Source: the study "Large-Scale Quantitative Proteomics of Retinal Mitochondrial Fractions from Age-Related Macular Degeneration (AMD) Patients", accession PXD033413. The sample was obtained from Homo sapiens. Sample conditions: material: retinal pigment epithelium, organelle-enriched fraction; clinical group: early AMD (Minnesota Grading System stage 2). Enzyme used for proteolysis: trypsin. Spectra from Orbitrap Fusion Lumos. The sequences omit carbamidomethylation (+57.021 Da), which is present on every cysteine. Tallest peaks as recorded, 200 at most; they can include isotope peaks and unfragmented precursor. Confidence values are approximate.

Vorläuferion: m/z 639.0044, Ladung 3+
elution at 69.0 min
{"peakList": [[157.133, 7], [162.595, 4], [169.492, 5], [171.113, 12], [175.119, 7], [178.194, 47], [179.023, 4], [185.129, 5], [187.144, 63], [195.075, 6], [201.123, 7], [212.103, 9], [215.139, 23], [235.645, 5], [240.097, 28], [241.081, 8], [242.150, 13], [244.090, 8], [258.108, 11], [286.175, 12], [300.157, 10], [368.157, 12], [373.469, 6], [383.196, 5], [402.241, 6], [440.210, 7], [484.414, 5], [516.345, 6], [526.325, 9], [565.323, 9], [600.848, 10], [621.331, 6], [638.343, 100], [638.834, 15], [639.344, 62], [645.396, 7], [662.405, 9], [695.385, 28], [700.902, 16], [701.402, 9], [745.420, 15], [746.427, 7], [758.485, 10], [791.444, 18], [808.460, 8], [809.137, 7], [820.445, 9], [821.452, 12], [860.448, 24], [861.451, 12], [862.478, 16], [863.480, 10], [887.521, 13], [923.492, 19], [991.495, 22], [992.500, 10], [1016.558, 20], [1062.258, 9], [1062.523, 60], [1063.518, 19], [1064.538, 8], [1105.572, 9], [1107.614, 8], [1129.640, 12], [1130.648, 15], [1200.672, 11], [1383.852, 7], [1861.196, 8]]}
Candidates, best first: {"EQQESLALEELELQKK": "99%"}
Elemental formula: C82H139N21O31 | Explained intensity: 20% | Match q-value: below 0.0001 | Organism: Homo sapiens | Precursor neutral mass: 1913.991 Da | Residues whose order the peaks leave open: E1-Q2, Q3-E4, S5-L6, L13-K16
Labelled peaks:
b2-18: 240.097
b2-17: 241.081
b2: 258.108
b3-18: 368.157
y4: 516.345
y9^2: 565.323
y10^2: 600.848
y5: 645.396
y12^2: 700.902
y12^2+i: 701.402
y6: 758.485
y14-18^2: 820.445
y7: 887.521
y8: 1016.558
y9: 1129.640
y9+i: 1130.648
y10: 1200.672